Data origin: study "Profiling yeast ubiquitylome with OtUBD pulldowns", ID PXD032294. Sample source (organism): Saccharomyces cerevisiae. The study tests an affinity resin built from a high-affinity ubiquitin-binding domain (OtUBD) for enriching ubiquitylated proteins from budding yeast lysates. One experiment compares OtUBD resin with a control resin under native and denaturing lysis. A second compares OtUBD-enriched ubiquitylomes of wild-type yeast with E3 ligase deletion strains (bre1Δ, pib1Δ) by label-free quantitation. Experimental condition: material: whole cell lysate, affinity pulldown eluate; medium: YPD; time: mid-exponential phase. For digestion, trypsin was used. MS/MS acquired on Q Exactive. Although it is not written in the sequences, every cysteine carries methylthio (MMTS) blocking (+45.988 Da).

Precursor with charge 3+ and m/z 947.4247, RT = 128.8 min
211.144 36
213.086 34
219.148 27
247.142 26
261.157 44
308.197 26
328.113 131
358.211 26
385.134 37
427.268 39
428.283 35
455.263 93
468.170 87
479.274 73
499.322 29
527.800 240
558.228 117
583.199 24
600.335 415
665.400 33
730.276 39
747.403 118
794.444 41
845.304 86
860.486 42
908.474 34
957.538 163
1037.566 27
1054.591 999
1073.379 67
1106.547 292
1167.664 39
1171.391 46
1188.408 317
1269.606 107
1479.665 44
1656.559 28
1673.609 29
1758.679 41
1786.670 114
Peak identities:
- 211.144: int(LP)
- 213.086: int(DP)
- 261.157: y2
- 308.197: int(LPP)
- 328.113: int(DPD)
- 358.211: int(PLF)
- 385.134: int(PDDG)
- 455.263: int(PPLF)
- 479.274: y8 2+
- 527.800: y9 2+
- 558.228: b5
- 600.335: y5
- 665.400: int(PPLFPI)
- 730.276: b7
- 747.403: y6
- 845.304: b8
- 860.486: y7
- 957.538: y8
- 1037.566: y9-NH3
- 1054.591: y9
- 1073.379: b10
- 1167.664: y10
- 1171.391: b11-NH3
- 1188.408: b11
- 1656.559: b16-NH3
- 1673.609: b16
- 1758.679: a17
- 1786.670: b17
Likeliest peptide: GRNDDGDDNNDPDDGTLPPLFPIENK (90%)
Modified residues: none
Chemical formula: C118H178N34O48
Calculated monoisotopic mass: 2839.2533 Da
Matched intensity: 82%
Residues whose order the peaks leave open: G1-D5, G6-D7, P12-T16, P22-E24, N25-K26